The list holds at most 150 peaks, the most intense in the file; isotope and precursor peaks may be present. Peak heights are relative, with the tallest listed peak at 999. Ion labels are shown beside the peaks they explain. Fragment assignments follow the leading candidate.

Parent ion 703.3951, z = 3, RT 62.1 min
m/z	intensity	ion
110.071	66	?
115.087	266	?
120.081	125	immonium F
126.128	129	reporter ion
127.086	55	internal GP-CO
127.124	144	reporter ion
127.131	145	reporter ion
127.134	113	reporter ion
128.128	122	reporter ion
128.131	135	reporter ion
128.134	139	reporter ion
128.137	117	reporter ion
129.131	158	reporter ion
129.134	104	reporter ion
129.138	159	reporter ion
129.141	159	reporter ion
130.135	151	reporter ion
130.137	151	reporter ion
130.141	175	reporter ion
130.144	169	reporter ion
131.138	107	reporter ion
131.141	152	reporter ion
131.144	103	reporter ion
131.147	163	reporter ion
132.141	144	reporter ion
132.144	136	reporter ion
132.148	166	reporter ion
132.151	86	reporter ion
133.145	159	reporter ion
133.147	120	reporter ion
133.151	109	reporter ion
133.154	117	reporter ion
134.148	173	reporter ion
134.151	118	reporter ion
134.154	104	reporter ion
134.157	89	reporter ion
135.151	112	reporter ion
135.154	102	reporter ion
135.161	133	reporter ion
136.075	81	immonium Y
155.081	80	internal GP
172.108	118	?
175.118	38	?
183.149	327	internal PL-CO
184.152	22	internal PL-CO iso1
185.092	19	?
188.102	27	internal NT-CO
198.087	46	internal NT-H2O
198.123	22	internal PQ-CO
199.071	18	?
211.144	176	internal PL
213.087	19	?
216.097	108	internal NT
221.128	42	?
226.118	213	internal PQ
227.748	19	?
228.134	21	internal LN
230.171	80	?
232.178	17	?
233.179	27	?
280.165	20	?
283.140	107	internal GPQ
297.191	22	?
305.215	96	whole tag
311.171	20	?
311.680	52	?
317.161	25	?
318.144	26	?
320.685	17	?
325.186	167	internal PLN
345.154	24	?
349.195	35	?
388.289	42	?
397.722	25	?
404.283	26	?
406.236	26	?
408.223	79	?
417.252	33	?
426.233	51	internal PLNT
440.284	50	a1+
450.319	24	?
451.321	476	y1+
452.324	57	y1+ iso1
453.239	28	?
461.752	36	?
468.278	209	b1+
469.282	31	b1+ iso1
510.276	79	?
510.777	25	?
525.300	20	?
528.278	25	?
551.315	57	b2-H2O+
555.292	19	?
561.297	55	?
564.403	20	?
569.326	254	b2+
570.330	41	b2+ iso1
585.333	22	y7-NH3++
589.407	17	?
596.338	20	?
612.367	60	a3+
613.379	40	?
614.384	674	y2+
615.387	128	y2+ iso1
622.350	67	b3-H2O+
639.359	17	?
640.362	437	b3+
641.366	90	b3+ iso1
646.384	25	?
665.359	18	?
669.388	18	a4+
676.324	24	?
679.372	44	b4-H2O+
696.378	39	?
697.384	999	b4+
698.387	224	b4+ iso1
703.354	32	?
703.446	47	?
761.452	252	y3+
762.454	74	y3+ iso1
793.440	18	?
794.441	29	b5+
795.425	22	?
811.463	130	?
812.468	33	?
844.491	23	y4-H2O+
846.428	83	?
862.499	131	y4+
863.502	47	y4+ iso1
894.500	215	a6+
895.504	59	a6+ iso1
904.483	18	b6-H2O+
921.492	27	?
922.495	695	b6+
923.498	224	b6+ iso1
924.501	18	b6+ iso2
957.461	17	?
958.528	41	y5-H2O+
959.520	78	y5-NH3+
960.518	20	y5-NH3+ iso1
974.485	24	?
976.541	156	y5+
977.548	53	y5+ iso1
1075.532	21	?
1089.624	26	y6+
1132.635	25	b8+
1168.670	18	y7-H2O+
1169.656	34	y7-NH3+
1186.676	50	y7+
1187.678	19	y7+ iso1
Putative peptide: (+304.21)-YTAGPQPLNTFYK(+304.21)
Confidence: 99%
PTMs: a TMTpro tag on the N-terminus and a TMTpro tag on K13; Chemical formula: C87[13C]14H152N18[15N]4O26; Intensity explained: 85%; Bond coverage: 12 of 12; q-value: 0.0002

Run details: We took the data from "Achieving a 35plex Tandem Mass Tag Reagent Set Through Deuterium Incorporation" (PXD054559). Sample: Homo sapiens. Sample details: material: cells. Digestion enzyme: trypsin. Peptides were fragmented with HCD.